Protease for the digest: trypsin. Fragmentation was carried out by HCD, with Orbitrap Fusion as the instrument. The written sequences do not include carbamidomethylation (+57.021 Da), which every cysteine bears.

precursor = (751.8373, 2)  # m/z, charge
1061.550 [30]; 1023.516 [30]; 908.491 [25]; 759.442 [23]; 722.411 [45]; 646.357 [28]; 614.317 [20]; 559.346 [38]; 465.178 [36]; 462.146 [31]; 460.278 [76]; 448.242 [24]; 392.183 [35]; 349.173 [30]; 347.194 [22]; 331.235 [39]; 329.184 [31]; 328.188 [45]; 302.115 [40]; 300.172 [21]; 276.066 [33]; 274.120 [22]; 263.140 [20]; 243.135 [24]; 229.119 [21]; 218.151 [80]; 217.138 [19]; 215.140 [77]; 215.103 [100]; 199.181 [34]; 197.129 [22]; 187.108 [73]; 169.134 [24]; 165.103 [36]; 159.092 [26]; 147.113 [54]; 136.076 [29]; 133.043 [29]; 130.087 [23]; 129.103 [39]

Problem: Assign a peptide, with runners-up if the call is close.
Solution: {"GDFCDWYVEIAK": "99%"}

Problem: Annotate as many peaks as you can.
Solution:
| m/z | ion |
|---|---|
| 129.103 | y1-H2O |
| 130.087 | y1-NH3 |
| 133.043 | Imm-C(cam) |
| 136.076 | Imm-Y |
| 147.113 | y1 |
| 159.092 | Imm-W |
| 218.151 | y2 |
| 302.115 | b3-H2O |
| 331.235 | y3 |
| 392.183 | int. YVE |
| 460.278 | y4 |
| 462.146 | b4-H2O |
| 465.178 | int. DWY |
| 559.346 | y5 |
| 722.411 | y6 |
| 908.491 | y7 |
| 1023.516 | y8 |

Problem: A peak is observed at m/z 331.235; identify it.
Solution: The signal at m/z 331.235 corresponds to y3, namely the last 3 residues (IAK), charge 1+.

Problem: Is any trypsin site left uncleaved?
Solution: It has none.

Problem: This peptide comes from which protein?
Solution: Valine--tRNA ligase (valS, Q8RHK3), residues 648 to 659.